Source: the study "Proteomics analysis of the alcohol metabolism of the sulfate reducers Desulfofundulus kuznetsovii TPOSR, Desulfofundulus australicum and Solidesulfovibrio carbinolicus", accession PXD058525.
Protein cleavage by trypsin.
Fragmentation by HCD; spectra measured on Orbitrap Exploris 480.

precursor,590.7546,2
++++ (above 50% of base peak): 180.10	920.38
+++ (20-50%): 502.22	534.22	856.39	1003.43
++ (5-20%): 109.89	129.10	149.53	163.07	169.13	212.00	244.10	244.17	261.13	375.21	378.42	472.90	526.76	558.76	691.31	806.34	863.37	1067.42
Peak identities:
920.38,y9+
856.39,y9-CH4SO+
534.22,y10++
502.22,y10-CH4SO++
1003.43,y10-CH4SO+
558.76,parent-CH4SO++
129.10,y1-H2O+
863.37,y8+
261.13,b2+
691.31,y6+
1067.42,y10+
244.17,y2+
806.34,y7+
Ranking:
1. IM(+15.99)GGDAM(+15.99)DNPK (prob. 99%)
Modified residues: oxidation on M2 and oxidation on M7; Formula: C46H77N13O19S2; Monoisotopic mass: 1179.4900 Da; Matched intensity: 64%; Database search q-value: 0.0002; From protein: Branched-chain amino acid ABC transporter substrate-binding protein (C3Y92_17500, A0A4P6HNV8)